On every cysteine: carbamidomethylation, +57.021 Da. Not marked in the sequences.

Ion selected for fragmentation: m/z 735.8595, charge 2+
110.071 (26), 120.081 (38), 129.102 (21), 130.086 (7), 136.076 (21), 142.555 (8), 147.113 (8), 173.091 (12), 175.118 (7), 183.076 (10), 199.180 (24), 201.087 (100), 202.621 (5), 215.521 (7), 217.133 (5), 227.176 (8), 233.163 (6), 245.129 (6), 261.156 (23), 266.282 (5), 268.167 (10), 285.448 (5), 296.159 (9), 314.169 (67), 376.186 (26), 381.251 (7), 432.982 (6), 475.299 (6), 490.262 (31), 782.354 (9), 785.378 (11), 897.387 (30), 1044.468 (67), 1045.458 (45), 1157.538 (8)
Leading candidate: EALIFDYETQNK
Estimated confidence: 99%
Mods: none
Molecular formula: C66H99N15O23
Calculated monoisotopic mass: 1469.7038 Da
Precursor error: +0.4 ppm
Bonds covered: 8 of 11
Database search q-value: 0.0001
Measured neutral mass: 1469.704 Da
Residues the ladder does not order: E1-A2, Y7-E8, T9-Q10
Peak assignments:
120.081,imm F
129.102,y1-H2O+
130.086,y1-NH3+
136.076,imm Y
147.113,y1+
173.091,a2+
183.076,b2-H2O+
199.180,int LI-CO
201.087,b2+
227.176,int LI
261.156,y2+
296.159,b3-H2O+
314.169,b3+
376.186,int IFD
490.262,y4+
782.354,y6+
897.387,y7+
1044.468,y8+
1157.538,y9+

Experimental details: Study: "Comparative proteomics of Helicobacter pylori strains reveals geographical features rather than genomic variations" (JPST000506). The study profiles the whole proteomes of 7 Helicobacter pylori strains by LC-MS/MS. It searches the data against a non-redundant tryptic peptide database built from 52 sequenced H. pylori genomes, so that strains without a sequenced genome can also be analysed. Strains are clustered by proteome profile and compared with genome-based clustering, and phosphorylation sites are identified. The sample: organism: Helicobacter pylori. Proteins were proteolysed with trypsin.